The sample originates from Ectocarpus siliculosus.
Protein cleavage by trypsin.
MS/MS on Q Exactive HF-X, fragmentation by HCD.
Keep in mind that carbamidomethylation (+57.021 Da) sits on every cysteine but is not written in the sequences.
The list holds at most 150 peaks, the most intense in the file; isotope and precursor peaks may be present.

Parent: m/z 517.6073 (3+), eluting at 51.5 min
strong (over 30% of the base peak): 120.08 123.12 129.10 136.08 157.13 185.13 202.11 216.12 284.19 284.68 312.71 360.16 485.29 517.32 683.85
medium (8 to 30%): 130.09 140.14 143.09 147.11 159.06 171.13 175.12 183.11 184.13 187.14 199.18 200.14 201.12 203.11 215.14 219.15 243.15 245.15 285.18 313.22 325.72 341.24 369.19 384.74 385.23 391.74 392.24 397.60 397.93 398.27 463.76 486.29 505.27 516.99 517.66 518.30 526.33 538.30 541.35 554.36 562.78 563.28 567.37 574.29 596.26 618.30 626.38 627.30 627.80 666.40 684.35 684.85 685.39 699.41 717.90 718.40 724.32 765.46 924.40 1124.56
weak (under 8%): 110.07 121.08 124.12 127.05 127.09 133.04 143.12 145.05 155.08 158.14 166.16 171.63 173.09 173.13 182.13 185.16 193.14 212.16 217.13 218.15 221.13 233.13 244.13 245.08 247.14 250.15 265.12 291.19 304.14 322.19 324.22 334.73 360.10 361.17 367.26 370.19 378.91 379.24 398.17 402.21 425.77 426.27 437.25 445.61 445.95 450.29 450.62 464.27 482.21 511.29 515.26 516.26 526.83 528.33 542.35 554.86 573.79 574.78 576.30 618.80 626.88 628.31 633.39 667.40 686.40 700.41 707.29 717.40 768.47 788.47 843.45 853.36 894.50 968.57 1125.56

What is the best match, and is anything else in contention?
ALLEDDEVKTYVR
Estimated confidence: near certain, 99%

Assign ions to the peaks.
imm(Y) = 136.08, a2+ = 157.13, a2+ 13C = 158.14, y1+ = 175.12, b2+ = 185.13, internal EDD = 360.10, y3+ = 437.25, y8++ = 505.27, y4+ = 538.30, y9++ = 562.78, y9++ 13C = 563.28, y10-H2O++ = 618.30, y10-H2O++ 13C = 618.80, y10++ = 627.30, y10++ 13C = 627.80, y10++ 13C2 = 628.31, y5+ = 666.40, y5+ 13C = 667.40, y11++ = 683.85, y11++ 13C = 684.35, y11++ 13C2 = 684.85, y6+ = 765.46, y7+ = 894.50, y9+ = 1124.56, y9+ 13C = 1125.56
Probably mixed in: GDTAAIVAEQNCFR (3+, m/z 517.91): y2+ = 322.19, y4+ = 596.26, y5+ = 724.32, y6+ = 853.36, y7+ = 924.40